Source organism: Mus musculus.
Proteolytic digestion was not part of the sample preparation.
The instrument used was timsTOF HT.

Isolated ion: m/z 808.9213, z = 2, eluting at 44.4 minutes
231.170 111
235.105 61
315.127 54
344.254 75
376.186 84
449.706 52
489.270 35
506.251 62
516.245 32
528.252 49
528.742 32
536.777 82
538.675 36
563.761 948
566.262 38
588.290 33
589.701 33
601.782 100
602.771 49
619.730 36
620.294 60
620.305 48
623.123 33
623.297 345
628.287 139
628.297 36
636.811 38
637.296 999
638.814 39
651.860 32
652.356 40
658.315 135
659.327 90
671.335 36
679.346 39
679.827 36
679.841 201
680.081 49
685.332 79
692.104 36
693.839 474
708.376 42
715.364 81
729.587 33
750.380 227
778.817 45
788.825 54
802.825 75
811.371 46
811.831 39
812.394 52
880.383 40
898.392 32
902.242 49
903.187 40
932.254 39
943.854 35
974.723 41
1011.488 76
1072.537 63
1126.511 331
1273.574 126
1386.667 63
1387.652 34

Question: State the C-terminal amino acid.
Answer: Valine [V].

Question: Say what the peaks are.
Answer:
m/z 231.17: y2 +LV
m/z 344.25: y3 +L
m/z 651.86: y11 2+
m/z 315.13: b4
m/z 811.37: b8
m/z 898.39: b9 +S
m/z 449.71: b9 2+
m/z 1011.49: b10 +L
m/z 506.25: b10 2+
m/z 1126.51: b11 +D
m/z 563.76: b11 2+
m/z 1273.57: b12 +F
m/z 637.30: b12 2+
m/z 1386.67: b13 +L
m/z 693.84: b13 2+
m/z 750.38: b14 2+ +L
m/z 880.38: b9-H2O
m/z 628.29: b12-H2O 2+
m/z 685.33: b13-NH3 2+
m/z 376.19: int. LDF
m/z 489.27: int. LDFL
m/z 652.36: y11 2+ isotope

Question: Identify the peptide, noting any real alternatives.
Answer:
- AAGDPNRESLDFLLV (confidence 99%)